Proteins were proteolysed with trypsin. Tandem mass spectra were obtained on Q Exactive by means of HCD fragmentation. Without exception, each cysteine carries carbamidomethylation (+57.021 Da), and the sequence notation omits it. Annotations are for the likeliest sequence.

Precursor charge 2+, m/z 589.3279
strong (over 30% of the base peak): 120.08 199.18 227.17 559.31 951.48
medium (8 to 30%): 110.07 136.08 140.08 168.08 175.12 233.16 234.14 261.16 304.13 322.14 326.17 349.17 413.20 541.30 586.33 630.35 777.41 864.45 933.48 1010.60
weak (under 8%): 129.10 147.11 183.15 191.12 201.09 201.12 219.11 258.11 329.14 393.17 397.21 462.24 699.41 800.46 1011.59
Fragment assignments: y(1) (147.11); y(2) (234.14); y(3) (349.17); y(5) (559.31); y(6) (630.35); y(7) (777.41); y(8) (864.45); y(9) (951.48); b(2) (227.17); y(1)-H2O (129.10); y(5)-H2O (541.30); a(2) (199.18); int. FA-CO (191.12); int. LS (201.12); int. FA (219.11); int. SSF-H2O (304.13); int. SSF (322.14); int. PLD (326.17); int. SSFA (393.17); int. APLD (397.21); int. PLDS (413.20); imm F (120.08)
Suggested sequence: LLSSFAPLDSK
Match confidence: 99%
Elemental formula: C54H88N12O17; Precursor error: +1.9 ppm; Backbone bonds with an ion: 8 of 10; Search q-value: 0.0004; Neutral mass: 1176.641 Da; Stretches of unproven order: P7-L8